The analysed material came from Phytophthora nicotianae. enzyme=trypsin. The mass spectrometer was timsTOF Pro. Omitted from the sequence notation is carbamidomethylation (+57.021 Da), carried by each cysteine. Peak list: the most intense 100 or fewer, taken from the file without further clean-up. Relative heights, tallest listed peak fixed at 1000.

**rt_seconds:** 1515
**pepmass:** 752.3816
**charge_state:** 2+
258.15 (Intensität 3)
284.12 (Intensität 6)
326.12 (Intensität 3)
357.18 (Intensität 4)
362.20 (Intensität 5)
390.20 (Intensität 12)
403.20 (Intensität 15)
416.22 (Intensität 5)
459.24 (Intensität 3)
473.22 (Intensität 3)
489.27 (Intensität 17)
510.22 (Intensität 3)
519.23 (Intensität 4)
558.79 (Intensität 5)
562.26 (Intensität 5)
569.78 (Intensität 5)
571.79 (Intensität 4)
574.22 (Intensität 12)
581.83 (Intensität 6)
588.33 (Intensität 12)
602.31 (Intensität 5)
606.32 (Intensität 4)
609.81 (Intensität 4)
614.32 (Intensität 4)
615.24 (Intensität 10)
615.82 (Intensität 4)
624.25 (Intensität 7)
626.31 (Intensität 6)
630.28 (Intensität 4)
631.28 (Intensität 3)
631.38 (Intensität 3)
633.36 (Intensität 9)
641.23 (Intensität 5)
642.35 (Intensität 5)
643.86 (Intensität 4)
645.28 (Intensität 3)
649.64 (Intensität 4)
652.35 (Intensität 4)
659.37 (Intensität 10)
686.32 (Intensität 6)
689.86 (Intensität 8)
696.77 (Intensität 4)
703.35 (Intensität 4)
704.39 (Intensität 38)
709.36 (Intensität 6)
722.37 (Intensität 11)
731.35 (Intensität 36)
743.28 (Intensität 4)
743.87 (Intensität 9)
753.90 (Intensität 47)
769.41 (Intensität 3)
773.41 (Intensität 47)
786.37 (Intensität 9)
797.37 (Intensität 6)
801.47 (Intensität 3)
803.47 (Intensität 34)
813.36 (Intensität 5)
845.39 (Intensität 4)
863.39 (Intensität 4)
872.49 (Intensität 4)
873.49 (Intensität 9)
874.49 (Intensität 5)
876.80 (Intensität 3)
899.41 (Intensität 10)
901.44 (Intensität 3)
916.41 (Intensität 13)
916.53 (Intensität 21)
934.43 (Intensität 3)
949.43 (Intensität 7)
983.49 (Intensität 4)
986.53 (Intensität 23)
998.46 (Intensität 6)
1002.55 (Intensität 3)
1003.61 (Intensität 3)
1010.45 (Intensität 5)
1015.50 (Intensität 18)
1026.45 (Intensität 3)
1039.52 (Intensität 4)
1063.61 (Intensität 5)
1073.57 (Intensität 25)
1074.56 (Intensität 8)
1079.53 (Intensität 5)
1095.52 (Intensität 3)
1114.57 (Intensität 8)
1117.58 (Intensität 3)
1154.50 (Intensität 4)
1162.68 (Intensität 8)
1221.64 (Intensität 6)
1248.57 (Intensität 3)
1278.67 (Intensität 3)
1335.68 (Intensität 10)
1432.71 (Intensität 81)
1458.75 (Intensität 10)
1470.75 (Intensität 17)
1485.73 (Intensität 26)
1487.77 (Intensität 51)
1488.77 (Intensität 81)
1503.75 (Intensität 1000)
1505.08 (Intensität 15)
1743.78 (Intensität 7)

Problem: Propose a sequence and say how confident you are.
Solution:
1) APDFSNVNAVVNEK (confidence 0.99)

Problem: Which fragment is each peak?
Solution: 258.15 = y(2)-H2O, 390.20 = y(3), 489.27 = y(4), 588.33 = y(5), 602.31 = y(11)-NH3²⁺, 615.24 = b(6)-NH3, 642.35 = y(6)-NH3, 659.37 = y(6), 731.35 = b(7), 743.87 = p-NH3²⁺, 773.41 = y(7), 845.39 = b(8), 872.49 = y(8), 916.41 = b(9), 986.53 = y(9), 998.46 = b(10)-NH3, 1015.50 = b(10), 1073.57 = y(10), 1114.57 = b(11), 1335.68 = y(12), 1432.71 = y(13), 1503.75 = p

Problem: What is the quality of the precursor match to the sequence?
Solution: theoretical_mz=752.3755; error=+8.1 ppm.

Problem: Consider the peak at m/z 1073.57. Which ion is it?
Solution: Peak at m/z 1073.57, assigned y(10): the last 10 residues (SNVNAVVNEK), charge 1+.